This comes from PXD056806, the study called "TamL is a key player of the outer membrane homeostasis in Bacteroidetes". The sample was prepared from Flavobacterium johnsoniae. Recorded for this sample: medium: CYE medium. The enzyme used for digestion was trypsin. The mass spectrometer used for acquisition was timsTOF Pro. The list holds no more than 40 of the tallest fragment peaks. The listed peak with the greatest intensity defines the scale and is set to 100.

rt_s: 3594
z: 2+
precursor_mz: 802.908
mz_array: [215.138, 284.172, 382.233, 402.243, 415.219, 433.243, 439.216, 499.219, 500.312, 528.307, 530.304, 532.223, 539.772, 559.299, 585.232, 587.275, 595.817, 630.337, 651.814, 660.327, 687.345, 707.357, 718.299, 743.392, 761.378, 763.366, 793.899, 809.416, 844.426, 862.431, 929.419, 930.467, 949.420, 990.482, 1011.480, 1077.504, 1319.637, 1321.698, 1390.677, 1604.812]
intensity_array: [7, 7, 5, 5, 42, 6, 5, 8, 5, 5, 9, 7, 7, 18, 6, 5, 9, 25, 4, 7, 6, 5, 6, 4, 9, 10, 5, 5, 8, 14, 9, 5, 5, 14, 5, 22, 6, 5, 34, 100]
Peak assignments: y2 = 284.172, y4 = 559.299, y5 = 630.337, y6 = 761.378, y7 = 862.431, y8 = 990.482, y9 = 1077.504, y11 = 1319.637, y11 2+ = 660.327, y12 = 1390.677, b2 = 215.138, b4 = 415.219, b5 = 528.307, b7 = 743.392, b8 = 844.426, y11-NH3 2+ = 651.814, precursor-H2O 2+ = 793.899, precursor = 1604.812
First choice: TIAELSQTMAQFHK (confidence 99%)
Modifications: none; Chemical formula: C70H113N19O22S; Theoretical neutral mass: 1603.8028 Da; Bonds covered: 10 of 13; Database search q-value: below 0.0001; Species: Flavobacterium johnsoniae; Observed mass: 1603.801 Da; Residues the ladder does not order: T1-I2, Q11-F12, H13-K14